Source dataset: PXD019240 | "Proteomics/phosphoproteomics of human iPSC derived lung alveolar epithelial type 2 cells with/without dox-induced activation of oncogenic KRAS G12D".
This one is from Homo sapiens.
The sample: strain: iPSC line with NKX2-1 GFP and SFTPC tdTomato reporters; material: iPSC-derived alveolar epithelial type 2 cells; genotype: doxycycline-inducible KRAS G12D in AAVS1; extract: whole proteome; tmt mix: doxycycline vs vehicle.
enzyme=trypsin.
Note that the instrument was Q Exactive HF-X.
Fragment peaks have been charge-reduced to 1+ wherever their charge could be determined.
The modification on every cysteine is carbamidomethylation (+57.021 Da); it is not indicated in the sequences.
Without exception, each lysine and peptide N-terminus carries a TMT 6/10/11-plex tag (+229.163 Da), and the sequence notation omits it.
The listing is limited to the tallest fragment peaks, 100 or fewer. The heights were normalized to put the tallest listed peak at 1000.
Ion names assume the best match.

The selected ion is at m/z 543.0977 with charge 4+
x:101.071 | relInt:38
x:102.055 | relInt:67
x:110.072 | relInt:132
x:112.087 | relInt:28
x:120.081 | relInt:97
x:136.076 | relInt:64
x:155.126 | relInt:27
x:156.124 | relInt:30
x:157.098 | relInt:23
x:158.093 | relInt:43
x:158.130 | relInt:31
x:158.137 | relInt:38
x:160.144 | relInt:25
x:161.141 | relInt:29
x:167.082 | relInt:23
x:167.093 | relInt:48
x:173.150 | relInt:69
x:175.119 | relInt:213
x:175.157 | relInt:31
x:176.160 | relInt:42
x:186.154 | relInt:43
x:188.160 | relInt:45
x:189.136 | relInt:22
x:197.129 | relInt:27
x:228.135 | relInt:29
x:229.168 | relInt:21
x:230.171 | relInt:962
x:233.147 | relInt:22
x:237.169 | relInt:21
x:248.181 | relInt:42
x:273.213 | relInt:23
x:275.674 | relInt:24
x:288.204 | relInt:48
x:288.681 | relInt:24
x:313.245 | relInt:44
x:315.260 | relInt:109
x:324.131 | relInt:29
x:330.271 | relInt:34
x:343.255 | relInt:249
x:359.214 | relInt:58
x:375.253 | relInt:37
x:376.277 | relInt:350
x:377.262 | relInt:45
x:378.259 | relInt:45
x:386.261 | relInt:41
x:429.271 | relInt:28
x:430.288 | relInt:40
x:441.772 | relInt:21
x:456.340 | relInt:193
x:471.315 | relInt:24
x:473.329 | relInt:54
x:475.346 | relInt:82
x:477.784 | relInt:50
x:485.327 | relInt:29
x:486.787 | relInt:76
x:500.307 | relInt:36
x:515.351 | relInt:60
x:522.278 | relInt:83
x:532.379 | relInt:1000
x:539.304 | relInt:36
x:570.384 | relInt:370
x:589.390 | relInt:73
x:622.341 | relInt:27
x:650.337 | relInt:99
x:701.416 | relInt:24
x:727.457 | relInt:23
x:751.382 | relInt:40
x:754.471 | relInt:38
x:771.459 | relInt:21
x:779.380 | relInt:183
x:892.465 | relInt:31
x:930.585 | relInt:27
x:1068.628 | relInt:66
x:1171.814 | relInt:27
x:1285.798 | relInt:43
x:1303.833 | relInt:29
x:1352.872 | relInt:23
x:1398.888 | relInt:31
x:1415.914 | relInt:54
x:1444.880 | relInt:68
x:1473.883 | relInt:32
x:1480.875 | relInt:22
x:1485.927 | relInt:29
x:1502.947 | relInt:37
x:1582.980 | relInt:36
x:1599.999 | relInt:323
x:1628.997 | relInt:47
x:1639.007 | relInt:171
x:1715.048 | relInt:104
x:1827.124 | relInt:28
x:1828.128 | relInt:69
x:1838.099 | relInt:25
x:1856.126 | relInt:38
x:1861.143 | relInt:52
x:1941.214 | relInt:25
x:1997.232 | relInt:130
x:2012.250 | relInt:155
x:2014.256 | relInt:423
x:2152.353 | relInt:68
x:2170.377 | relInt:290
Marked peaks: imm Q = 101.071 | imm R-NH3 = 112.087 | y1-NH3 = 158.093 | y1 = 175.119 | intact tag = 230.171 | a1 = 315.260 | b1 = 343.255 | b2 = 456.340 | y2-NH3 = 515.351 | y2 = 532.379 | b3 = 570.384 | y4-NH3 = 701.416 | b5 = 754.471 | y7-NH3 = 1285.798 | b8 = 1352.872 | y8-NH3 = 1398.888 | y8 = 1415.914 | y9-NH3 = 1485.927 | y9 = 1502.947 | y10-NH3 = 1582.980 | y10 = 1599.999 | y12 = 1827.124
Peptide: LLNPSLQKVADKR [99%]
Elemental formula: C89[13C]12H176N23[15N]3O25; Monoisotopic mass: 2168.3614 Da; Precursor error: +0.2 ppm; Bond coverage: 8 of 12; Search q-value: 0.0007; Order not shown by the fragments: L6-K8, V9-D11